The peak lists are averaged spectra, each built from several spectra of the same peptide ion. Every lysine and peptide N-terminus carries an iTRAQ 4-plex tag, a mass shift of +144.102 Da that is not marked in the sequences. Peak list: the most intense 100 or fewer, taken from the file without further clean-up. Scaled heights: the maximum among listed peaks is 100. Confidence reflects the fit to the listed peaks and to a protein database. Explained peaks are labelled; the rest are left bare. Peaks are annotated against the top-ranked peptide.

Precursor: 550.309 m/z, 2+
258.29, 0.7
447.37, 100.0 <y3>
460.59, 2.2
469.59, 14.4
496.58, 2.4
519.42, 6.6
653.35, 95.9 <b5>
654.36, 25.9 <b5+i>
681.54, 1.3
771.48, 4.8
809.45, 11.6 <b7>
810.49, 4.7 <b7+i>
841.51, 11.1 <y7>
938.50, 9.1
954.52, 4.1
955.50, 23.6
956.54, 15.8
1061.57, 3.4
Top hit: NAHAN[+0.9840]GVK 0.90
Modifications: deamidation on N5
Calculated mass: 1098.6025 Da
Bonds covered: 3 of 7
Residues the ladder does not order: A2-N5, G6-V7

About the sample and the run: The specimen is from Arabidopsis thaliana. Fragmentation by CID. Fragments were measured at unit resolution, so match them within 0.5 m/z.